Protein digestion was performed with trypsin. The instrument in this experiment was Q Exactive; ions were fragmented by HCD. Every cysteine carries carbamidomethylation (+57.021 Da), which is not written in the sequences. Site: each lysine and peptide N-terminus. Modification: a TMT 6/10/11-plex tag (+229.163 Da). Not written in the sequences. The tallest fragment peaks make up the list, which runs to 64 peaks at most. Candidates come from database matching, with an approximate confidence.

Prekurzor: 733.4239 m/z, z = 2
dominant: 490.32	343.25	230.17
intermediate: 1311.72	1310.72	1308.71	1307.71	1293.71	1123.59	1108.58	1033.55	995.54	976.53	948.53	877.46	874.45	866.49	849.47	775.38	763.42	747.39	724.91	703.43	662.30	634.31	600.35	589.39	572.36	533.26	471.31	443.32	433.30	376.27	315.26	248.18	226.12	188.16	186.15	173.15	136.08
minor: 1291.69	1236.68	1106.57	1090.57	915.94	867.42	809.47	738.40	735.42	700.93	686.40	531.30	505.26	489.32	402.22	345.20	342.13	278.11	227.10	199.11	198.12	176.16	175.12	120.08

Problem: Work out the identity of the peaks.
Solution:
y(1) 376.27
y(2) 433.30
y(3) 490.32
y(4) 589.39
y(5) 703.43
y(6) 866.49
y(7) 995.54
y(8) 1123.59
b(1) 343.25
b(2) 471.31
b(3) 600.35
b(4) 763.42
b(5) 877.46
b(6) 976.53
b(7) 1033.55
b(8) 1090.57
y(5)-NH3 686.40
y(6)-NH3 849.47
y(8)-NH3 1106.57
a(1) 315.26
a(2) 443.32
a(3) 572.36
a(4) 735.42
a(6) 948.53
parent-NH3++ 724.91
int(YN) 278.11
immonium Y 136.08
intact tag 230.17

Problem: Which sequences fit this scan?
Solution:
#1 LQEYNVGGK 0.99

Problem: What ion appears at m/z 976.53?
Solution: The identity of the m/z 976.53 peak is b(6): the first 6 residues (LQEYNV), charge 1+.

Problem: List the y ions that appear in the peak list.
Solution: y1, y2, y3, y4, y5, y6, y7 and y8.

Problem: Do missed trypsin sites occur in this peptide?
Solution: No missed cleavages.

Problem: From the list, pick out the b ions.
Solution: b1, b2, b3, b4, b5, b6, b7 and b8.